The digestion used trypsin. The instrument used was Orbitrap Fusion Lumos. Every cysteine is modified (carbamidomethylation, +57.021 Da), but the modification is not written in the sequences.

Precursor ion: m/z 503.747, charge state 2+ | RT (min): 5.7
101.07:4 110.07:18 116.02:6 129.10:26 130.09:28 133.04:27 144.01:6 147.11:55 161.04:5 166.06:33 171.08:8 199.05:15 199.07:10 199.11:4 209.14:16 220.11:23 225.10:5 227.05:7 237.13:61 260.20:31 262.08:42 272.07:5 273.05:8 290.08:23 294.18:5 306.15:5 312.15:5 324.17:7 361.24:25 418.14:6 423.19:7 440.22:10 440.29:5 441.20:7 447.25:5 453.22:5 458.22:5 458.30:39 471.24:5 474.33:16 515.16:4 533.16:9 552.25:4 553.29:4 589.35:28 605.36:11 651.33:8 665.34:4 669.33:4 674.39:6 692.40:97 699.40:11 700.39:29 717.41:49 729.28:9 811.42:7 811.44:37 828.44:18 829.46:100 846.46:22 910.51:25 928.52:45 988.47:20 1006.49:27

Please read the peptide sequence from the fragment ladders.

From precursor m/z 503.747 and charge 2+, the neutral mass comes to 1005.479 Da.

y ladder as read from the C-terminus, with water plus a proton (19.018) as the base:
y1 147.11: +128.09 = K
y2 260.20: +113.09 = L/I
y3 361.24: +101.04 = T
y4 474.33: +113.09 = L/I
y5 589.35: +115.02 = D
y6 717.41: +128.06 = Q
y7 846.46: +129.05 = E
From the final y ion to the full peptide (MH+): 160.03 = C(+57.02)

b ladder as read from the N-terminus, with a proton (1.007) as the base:
b2 290.08: +289.07 = possibly C(+57.02) + E
b3 418.14: +128.06 = Q
b4 533.16: +115.02 = D

Peptide match CEQDLTIK; calc. mass 1005.480 Da. The masses do not tell L from I, so that choice is not read from the ladders.

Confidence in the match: confident
Explained peaks:
m/z 147.11: y1 +K
m/z 260.20: y2 +I
m/z 361.24: y3 +T
m/z 474.33: y4 +L
m/z 589.35: y5 +D
m/z 717.41: y6 +Q
m/z 846.46: y7 +E
m/z 290.08: b2 +CE
m/z 418.14: b3 +Q
m/z 533.16: b4 +D
m/z 129.10: y1-H2O
m/z 130.09: y1-NH3
m/z 699.40: y6-H2O
m/z 700.39: y6-NH3
m/z 828.44: y7-H2O
m/z 272.07: b2-H2O
m/z 515.16: b4-H2O
m/z 729.28: b6-H2O
m/z 133.04: a1
m/z 262.08: a2
m/z 1006.49: precursor
m/z 458.22: int(QDLT)
m/z 101.07: immonium Q